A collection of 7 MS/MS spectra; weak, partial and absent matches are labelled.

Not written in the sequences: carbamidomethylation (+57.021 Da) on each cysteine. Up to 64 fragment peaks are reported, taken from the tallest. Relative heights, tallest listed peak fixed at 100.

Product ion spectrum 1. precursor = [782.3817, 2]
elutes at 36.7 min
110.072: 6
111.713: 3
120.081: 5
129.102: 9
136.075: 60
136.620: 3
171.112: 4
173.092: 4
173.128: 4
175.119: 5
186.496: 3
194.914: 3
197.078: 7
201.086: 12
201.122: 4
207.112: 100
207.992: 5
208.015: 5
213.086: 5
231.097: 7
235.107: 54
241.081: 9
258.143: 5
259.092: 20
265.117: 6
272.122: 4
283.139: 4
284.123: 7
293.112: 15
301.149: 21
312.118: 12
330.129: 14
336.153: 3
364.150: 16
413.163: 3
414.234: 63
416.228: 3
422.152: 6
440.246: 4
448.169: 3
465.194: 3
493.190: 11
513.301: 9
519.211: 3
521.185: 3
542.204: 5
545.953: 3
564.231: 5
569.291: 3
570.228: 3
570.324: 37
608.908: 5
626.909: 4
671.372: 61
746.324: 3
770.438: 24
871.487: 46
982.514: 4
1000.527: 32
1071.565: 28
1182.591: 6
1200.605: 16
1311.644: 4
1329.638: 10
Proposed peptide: AYEEAETVTGVIN[Ammonia-loss]GK
Confidence: likely
Could also be: none in contention
Peak assignments: y(1)-H2O 129.102; immonium Y 136.075; internal EA-CO 173.092; internal TV-CO 173.128; internal EA 201.086; internal TV 201.122; a(2) 207.112; internal ET-H2O 213.086; internal ET 231.097; b(2) 235.107; internal EE-H2O 241.081; internal VTG 258.143; internal EE 259.092; internal YE-CO 265.117; y(3)-H2O 283.139; y(3)-NH3 284.123; internal YE 293.112; y(3) 301.149; internal EEA-H2O 312.118; internal EEA 330.129; a(3) 336.153; b(3) 364.150; y(4) 414.234; internal YEE 422.152; a(4) 465.194; b(4) 493.190; y(5) 513.301; b(5) 564.231; y(6) 570.324; y(7) 671.372; y(8) 770.438; y(9) 871.487; y(10)-H2O 982.514; y(10) 1000.527; y(11) 1071.565; y(12)-H2O 1182.591; y(12) 1200.605; y(13)-H2O 1311.644; y(13) 1329.638

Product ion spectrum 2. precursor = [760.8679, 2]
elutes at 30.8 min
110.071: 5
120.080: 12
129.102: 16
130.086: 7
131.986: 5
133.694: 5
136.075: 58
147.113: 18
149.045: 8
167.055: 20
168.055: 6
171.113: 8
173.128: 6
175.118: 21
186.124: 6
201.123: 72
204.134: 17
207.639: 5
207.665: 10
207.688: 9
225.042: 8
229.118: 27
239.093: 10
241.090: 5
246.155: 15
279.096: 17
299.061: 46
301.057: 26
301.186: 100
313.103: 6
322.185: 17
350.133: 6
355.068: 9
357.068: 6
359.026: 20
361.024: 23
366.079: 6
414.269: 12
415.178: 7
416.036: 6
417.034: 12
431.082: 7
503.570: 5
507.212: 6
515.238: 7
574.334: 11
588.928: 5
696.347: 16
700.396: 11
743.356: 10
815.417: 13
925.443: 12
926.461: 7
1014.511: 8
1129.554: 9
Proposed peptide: DIYDAQN[Deamidated]GTQLPGK
Confidence: near certain
Could also be: none in contention
Modifications: deamidation on N7
Precursor mass error: +3.8 ppm
Peak assignments: y(1)-H2O 129.102; y(1)-NH3 130.086; immonium Y 136.075; y(1) 147.113; y(2)-H2O 186.124; a(2) 201.123; y(2) 204.134; b(2) 229.118; internal YD 279.096; y(3) 301.186; internal YDA 350.133; y(4) 414.269; b(4) 507.212; y(7) 700.396; y(8) 815.417; y(9)-NH3 926.461; y(10) 1014.511; y(11) 1129.554

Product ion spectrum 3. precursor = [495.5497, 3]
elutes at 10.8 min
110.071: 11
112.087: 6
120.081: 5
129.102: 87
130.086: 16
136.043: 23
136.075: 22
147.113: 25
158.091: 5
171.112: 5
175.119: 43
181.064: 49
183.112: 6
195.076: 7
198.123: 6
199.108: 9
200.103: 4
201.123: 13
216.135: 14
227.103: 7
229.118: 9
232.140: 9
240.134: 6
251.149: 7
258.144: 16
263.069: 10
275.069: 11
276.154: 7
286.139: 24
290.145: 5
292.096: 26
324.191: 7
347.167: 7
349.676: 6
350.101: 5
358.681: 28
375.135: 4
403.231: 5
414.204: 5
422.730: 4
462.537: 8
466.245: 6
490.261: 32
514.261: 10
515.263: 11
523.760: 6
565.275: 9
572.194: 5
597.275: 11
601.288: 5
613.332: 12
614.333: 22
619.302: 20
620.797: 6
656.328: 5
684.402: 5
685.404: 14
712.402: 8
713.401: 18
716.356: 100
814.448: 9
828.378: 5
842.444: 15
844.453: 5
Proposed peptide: M[Dioxidation]QM[Oxidation]DSKPESLDR
Confidence: very likely
Could also be: none in contention
Modifications: dioxidation on M1 and oxidation on M3
Precursor mass error: -0.7 ppm
Peak assignments: immonium R-NH3 112.087; a(1) 136.043; y(1)-NH3 158.091; y(1) 175.119; b(2)-NH3 275.069; y(2) 290.145; b(2) 292.096; y(6)-H2O++ 349.676; internal M[Oxidation]DS 350.101; y(6)++ 358.681; b(3)-CH4SO 375.135; y(3) 403.231; y(7)++ 422.730; y(8)++ 466.245; y(4) 490.261; y(9)++ 523.760; y(10)-CH4SO++ 565.275; y(10)++ 597.275; y(5)-H2O 601.288; y(5) 619.302; y(6) 716.356; y(7) 844.453

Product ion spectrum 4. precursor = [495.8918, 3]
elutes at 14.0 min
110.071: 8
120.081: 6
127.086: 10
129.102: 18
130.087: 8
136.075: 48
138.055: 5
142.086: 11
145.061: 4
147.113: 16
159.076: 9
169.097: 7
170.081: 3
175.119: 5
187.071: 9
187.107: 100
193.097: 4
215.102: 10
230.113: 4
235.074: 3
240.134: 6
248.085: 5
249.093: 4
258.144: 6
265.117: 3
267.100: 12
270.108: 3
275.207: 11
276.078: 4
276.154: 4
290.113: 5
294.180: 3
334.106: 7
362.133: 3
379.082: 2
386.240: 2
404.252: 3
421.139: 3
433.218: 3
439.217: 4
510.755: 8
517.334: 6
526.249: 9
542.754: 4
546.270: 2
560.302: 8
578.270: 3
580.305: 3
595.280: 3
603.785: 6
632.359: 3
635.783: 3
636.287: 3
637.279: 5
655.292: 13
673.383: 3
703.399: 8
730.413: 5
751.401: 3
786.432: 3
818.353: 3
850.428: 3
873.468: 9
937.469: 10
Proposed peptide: DVDSMSM[Oxidation]ADIEKK as its M+1 isotope
Confidence: near certain
Could also be: none in contention
Modifications: oxidation on M7
Peak assignments: y(1)-H2O 129.102; y(1)-NH3 130.087; y(1) 147.113; a(2) 187.107; b(2) 215.102; y(2) 275.207; internal DSM 334.106; y(3)-H2O 386.240; y(3) 404.252; internal DSMS 421.139; y(4) 517.334; y(9)-NH3++ 526.249; y(10)-CH4SO++ 546.270; y(10)++ 578.270; y(11)-CH4SO++ 603.785; y(5) 632.359; y(11)++ 635.783; y(11)++ isotope 636.287; y(6) 703.399; y(7)-CH4SO 786.432; y(7) 850.428; y(8)-CH4SO 873.468; y(8) 937.469

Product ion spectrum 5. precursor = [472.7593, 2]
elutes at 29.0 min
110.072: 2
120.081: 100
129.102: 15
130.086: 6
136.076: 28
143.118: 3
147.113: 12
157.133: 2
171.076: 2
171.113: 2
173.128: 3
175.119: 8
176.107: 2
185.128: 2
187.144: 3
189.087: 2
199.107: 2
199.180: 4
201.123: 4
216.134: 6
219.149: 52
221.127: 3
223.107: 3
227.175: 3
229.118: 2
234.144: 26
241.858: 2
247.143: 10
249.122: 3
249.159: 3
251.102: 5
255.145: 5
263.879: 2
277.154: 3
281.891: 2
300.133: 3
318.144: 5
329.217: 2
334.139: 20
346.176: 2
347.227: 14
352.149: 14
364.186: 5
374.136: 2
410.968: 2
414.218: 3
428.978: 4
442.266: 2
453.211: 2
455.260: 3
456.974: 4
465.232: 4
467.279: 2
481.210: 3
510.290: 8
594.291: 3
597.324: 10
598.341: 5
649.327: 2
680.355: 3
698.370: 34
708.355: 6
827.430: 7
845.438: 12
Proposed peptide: VFTSYLSK
Confidence: near certain
Could also be: none in contention
Modifications: none
Precursor mass error: +2.7 ppm
Peak assignments: immonium F 120.081; y(1)-H2O 129.102; y(1)-NH3 130.086; immonium Y 136.076; y(1) 147.113; internal TS-H2O 171.076; internal LS-CO 173.128; internal TS 189.087; internal LS 201.123; y(2)-H2O 216.134; a(2) 219.149; internal FT-CO 221.127; internal SY-CO 223.107; y(2) 234.144; b(2) 247.143; internal FT 249.122; internal YL-CO 249.159; internal SY 251.102; internal YL 277.154; y(3)-H2O 329.217; internal TSY-H2O 334.139; internal SYL-H2O 346.176; y(3) 347.227; internal TSY 352.149; internal SYL 364.186; y(7)-H2O++ 414.218; internal TSYL 465.232; y(4) 510.290; y(5) 597.324; y(6)-H2O 680.355; y(6) 698.370; y(7)-H2O 827.430; y(7) 845.438

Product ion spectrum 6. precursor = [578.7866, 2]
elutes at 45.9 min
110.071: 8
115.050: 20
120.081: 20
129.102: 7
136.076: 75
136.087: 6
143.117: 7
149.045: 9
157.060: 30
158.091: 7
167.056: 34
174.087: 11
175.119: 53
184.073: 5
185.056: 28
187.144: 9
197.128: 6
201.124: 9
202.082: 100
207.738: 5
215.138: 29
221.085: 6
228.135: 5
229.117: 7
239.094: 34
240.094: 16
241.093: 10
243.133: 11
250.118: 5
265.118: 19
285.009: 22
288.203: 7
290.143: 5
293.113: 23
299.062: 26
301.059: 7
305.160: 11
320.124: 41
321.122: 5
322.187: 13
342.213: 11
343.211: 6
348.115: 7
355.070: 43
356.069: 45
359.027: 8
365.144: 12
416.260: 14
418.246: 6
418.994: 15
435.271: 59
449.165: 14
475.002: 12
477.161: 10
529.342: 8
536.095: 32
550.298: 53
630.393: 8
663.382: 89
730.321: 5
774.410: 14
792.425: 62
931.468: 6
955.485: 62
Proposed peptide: SNYEIDLFR
Confidence: near certain
Could also be: none in contention
Modifications: none
Precursor mass error: +2.3 ppm
Peak assignments: immonium F 120.081; immonium Y 136.076; y(1)-NH3 158.091; a(2) 174.087; y(1) 175.119; b(2)-H2O 184.073; b(2)-NH3 185.056; internal ID-CO 201.124; b(2) 202.082; internal EI-CO 215.138; internal ID 229.117; internal EI 243.133; internal YE-CO 265.118; internal YE 293.113; y(2)-NH3 305.160; y(2) 322.187; b(3)-NH3 348.115; b(3) 365.144; y(3)-NH3 418.246; y(3) 435.271; b(4)-NH3 477.161; y(4) 550.298; y(5) 663.382; y(6)-H2O 774.410; y(6) 792.425; y(7) 955.485

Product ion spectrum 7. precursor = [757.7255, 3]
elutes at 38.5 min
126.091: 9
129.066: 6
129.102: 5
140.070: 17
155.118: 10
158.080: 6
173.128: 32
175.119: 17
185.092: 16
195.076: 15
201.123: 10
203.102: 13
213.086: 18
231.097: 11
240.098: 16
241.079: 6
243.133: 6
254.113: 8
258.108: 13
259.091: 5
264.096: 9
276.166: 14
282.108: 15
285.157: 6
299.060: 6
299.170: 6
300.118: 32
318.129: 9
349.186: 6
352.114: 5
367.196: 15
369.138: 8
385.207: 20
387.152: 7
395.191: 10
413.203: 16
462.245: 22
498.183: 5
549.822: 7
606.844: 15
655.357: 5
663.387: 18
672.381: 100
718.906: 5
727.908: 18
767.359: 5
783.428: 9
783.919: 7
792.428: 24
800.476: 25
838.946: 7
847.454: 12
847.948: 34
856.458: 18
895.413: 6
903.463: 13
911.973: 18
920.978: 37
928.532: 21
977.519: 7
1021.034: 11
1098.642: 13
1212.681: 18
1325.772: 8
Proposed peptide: ETSIEQEELNK[Acetyl]QKPIWTR
Confidence: very likely
Could also be: none in contention
Modifications: acetylation on K11
Precursor mass error: +0.2 ppm
Peak assignments: immonium K(ac)-NH3 126.091; internal SI-CO 173.128; y(1) 175.119; internal SI 201.123; a(2) 203.102; b(2)-H2O 213.086; b(2) 231.097; internal EQ-H2O 240.098; internal EE-H2O 241.079; internal IE 243.133; internal EQ 258.108; internal EE 259.091; y(2) 276.166; internal NK[Acetyl] 285.157; internal K[Acetyl]Q 299.170; b(3)-H2O 300.118; b(3) 318.129; internal EQE-H2O 369.138; internal EQE 387.152; b(4)-H2O 413.203; y(3) 462.245; y(8)++ 549.822; y(9)++ 606.844; y(5)-NH3 655.357; y(10)++ 663.387; y(5) 672.381; y(11)-H2O++ 718.906; y(11)++ 727.908; y(12)-H2O++ 783.428; y(12)-NH3++ 783.919; y(12)++ 792.428; y(6) 800.476; y(13)-H2O++ 847.454; y(13)-NH3++ 847.948; y(13)++ 856.458; y(14)-H2O++ 911.973; y(14)++ 920.978; y(7) 928.532; y(15)++ 977.519; y(16)++ 1021.034; y(8) 1098.642; y(9) 1212.681; y(10) 1325.772

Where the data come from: The digestion used trypsin. Fragmentation by HCD; spectra measured on Q Exactive.